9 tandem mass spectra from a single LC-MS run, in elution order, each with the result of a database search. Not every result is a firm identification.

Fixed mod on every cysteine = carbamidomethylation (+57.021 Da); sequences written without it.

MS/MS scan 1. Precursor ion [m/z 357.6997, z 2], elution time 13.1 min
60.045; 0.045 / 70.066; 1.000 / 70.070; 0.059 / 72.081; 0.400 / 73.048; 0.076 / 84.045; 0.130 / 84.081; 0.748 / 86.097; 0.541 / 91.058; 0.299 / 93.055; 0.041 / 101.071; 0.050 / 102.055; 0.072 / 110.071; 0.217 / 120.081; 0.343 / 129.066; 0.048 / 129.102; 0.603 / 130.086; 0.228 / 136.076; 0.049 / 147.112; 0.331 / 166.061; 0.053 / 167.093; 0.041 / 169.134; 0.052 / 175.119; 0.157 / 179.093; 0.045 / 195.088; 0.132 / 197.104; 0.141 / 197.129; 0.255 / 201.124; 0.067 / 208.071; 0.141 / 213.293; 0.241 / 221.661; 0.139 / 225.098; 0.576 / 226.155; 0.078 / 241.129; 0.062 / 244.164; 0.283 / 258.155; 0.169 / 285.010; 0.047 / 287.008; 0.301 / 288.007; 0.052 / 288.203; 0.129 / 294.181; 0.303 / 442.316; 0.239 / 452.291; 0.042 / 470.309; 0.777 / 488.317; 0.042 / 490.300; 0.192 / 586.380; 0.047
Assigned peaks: nothing assigned
Proposed peptides: no confident match

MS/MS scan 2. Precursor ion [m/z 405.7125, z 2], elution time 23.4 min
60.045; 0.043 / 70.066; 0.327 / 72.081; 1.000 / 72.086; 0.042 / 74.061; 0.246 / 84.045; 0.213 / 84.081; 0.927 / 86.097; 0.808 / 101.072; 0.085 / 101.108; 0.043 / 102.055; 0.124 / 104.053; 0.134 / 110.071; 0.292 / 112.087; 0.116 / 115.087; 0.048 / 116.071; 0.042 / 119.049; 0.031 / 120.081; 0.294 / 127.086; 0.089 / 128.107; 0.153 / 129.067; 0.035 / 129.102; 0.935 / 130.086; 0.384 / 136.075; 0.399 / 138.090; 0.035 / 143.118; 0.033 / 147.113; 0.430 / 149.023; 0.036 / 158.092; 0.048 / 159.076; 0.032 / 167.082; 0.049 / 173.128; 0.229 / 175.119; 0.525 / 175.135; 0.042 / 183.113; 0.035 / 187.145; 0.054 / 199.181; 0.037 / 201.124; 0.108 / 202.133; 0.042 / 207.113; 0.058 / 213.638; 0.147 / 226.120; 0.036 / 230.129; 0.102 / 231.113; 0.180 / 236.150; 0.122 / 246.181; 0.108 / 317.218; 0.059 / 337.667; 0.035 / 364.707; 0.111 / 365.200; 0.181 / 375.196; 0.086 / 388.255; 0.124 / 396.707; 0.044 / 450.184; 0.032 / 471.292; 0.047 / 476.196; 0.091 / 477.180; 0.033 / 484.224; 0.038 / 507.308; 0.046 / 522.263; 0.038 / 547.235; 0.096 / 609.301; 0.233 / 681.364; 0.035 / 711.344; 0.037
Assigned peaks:
m/z 147.113: y1 +K
m/z 246.181: y2 +V
m/z 317.218: y3 +A
m/z 388.255: y4 +A
m/z 129.102: y1-H2O
m/z 130.086: y1-NH3
m/z 471.292: y5-CH4SO
m/z 476.196: b4-H2O
m/z 477.180: b4-NH3
m/z 547.235: b5-H2O
m/z 101.072: a1
m/z 396.707: p-H2O 2+
m/z 72.081: imm V
m/z 84.045: imm Q-NH3
m/z 84.081: imm K-NH3
m/z 101.108: imm K
m/z 104.053: imm M
m/z 120.081: imm F
Proposed peptides:
  QFM[Oxidation]AAVK - leaning, 75%

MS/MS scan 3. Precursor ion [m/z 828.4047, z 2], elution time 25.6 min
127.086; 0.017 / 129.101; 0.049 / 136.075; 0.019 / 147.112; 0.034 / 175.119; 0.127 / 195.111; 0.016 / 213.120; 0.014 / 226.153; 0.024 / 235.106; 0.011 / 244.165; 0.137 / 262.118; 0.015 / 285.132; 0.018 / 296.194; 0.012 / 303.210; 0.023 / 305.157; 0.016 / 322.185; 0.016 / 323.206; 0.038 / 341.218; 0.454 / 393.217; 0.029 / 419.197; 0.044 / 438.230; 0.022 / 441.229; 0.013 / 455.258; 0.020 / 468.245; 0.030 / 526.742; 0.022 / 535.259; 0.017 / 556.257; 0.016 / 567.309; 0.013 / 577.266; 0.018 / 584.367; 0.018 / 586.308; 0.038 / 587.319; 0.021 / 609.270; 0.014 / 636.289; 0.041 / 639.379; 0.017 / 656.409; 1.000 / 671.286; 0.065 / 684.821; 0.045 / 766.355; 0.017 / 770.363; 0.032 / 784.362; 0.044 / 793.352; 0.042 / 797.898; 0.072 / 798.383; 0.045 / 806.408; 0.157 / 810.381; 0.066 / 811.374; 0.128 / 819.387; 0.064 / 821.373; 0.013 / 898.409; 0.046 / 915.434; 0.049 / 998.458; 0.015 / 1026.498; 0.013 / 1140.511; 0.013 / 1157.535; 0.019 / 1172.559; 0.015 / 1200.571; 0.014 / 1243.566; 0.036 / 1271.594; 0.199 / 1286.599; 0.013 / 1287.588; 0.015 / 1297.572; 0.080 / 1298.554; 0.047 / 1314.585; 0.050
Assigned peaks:
m/z 175.119: y1 +R
m/z 322.185: y2 +F
m/z 898.409: y7
m/z 1140.511: y9 +NQ
m/z 305.157: y2-NH3
Proposed peptides:
  KQMKNQQTTMDFR - leaning, 70%

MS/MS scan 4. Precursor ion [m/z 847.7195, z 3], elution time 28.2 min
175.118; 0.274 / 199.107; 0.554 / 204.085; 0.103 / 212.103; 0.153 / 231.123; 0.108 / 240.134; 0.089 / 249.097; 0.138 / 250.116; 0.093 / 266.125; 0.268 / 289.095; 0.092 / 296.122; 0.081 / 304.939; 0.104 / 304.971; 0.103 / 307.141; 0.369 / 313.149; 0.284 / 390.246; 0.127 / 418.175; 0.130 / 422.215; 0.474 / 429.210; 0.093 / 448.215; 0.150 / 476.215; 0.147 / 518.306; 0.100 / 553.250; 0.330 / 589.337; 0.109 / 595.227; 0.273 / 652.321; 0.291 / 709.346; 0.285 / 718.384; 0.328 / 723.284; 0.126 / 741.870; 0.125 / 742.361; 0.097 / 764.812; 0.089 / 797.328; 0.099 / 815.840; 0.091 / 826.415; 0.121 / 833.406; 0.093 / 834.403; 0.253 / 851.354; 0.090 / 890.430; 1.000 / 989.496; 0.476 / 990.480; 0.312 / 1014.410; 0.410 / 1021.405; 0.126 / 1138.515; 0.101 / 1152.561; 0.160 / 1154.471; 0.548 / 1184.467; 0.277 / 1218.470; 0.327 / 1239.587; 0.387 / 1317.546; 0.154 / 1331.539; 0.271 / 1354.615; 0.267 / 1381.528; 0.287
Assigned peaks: nothing assigned
Proposed peptides: no confident match
A peptide near this m/z would explain some peaks: TPNYGM[Oxidation]YQQCQCK, 2+, precursor 847.34. Ions: b2 199.107, y2 307.141, b3 313.149, b4 476.215, y6 851.354, y7 1014.410, y9 1218.470, y10 1381.528

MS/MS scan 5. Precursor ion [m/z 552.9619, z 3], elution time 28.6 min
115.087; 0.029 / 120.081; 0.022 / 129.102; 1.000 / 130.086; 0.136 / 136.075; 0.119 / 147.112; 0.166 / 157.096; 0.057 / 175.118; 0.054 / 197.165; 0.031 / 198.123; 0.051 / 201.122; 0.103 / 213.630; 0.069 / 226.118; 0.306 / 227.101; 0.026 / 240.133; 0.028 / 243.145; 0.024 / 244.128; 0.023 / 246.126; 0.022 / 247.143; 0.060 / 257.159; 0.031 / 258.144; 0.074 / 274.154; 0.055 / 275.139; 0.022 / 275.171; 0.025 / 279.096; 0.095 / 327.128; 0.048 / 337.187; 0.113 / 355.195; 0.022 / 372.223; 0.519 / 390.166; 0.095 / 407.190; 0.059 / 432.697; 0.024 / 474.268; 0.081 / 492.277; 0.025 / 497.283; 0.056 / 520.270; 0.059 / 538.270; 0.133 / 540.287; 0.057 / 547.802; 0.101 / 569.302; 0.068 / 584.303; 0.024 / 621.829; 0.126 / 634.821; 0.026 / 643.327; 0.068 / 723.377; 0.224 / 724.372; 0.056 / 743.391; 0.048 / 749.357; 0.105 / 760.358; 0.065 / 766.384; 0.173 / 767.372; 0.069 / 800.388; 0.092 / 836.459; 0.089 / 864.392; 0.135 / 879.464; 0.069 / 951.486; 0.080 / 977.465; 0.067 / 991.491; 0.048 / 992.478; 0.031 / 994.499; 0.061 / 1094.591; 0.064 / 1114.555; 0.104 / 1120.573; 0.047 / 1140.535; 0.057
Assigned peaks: nothing assigned
Proposed peptides: unknown

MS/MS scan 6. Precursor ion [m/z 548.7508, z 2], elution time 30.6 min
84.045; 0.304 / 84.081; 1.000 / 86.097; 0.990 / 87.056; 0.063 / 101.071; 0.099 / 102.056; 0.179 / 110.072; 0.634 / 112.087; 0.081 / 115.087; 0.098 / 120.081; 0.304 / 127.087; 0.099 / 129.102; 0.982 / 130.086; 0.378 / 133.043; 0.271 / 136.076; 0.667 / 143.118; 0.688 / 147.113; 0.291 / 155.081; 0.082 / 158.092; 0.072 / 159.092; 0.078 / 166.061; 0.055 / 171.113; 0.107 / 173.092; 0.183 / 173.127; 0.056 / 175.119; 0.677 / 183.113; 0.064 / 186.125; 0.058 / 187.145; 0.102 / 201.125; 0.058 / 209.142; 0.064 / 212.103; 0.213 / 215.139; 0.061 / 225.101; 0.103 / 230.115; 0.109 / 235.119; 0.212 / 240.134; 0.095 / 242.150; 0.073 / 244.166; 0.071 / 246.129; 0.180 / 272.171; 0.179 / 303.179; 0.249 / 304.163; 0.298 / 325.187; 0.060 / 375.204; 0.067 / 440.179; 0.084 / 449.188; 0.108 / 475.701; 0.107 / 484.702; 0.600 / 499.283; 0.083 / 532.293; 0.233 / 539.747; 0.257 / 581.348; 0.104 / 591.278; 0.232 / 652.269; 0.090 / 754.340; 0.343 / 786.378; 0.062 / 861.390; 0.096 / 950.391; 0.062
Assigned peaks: nothing assigned
Proposed peptides: not identified

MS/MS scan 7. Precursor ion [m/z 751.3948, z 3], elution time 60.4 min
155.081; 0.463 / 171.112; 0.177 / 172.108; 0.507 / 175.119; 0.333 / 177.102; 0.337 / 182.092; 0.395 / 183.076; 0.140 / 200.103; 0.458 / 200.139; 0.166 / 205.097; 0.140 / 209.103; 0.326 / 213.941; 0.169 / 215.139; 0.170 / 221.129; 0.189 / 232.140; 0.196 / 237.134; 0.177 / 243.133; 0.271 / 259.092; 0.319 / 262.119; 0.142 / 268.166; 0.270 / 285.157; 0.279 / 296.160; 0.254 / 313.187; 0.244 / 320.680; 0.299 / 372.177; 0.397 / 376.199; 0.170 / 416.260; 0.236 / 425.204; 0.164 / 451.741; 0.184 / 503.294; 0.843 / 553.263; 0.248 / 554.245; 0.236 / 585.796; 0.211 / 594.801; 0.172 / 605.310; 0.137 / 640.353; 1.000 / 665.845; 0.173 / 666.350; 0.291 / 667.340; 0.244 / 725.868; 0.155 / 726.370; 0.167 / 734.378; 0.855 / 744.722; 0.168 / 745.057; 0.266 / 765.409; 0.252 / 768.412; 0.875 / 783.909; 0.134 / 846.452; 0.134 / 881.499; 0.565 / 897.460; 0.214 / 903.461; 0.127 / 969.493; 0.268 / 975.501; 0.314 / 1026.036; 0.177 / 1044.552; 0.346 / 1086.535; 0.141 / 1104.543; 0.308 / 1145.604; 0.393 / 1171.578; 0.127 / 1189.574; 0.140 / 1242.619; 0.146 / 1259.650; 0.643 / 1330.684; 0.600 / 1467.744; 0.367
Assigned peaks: nothing assigned
Proposed peptides: not identified
A peptide near this m/z would explain some peaks: VANLEEQLDLETK, 2+, precursor 751.39. Ions: b2 171.112, b3 285.157, y5 605.310, y7 846.452, y8 975.501, y9 1104.543

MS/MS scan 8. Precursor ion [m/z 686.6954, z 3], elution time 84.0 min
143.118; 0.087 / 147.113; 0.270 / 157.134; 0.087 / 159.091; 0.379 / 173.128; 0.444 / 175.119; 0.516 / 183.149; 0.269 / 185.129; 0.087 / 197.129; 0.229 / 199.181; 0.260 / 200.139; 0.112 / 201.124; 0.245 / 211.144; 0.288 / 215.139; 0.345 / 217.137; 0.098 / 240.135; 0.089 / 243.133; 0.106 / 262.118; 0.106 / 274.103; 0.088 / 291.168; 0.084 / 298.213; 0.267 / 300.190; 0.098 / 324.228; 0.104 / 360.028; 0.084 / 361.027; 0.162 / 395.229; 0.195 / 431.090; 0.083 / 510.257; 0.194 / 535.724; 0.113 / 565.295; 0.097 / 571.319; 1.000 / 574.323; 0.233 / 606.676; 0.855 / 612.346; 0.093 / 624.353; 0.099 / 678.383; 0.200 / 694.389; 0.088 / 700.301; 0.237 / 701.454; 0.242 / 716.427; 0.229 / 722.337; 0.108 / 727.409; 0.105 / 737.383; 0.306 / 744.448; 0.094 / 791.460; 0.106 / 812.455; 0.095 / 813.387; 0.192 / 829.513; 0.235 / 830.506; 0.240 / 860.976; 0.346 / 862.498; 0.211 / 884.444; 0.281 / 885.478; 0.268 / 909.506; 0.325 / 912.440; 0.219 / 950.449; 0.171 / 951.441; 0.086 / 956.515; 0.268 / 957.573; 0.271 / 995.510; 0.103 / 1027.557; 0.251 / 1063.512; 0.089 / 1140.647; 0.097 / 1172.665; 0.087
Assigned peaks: nothing assigned
Proposed peptides: none found

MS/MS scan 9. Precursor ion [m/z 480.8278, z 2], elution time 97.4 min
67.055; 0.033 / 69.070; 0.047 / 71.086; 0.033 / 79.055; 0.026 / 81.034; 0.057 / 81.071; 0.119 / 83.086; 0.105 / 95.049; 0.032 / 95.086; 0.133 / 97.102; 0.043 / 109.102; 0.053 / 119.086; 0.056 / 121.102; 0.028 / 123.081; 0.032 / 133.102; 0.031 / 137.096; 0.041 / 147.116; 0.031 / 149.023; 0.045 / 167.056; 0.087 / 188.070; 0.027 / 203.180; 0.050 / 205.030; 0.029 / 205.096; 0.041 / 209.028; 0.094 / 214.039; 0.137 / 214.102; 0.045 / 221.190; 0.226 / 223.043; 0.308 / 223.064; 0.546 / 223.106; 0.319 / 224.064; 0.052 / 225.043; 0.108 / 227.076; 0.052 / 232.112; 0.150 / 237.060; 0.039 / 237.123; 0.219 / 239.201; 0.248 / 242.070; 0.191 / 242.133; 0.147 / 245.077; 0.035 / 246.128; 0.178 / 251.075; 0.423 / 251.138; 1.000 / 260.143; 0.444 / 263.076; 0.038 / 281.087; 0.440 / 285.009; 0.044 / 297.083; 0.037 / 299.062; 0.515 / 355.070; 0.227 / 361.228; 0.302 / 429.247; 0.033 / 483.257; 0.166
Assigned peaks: nothing assigned
Proposed peptides: no confident match

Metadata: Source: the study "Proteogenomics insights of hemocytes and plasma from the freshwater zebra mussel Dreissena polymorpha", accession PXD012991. Organism(s): Dreissena polymorpha. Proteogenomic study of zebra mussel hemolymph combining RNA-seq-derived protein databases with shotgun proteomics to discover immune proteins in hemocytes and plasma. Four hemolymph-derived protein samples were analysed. The sample was digested using trypsin. Acquisition was done on Q Exactive.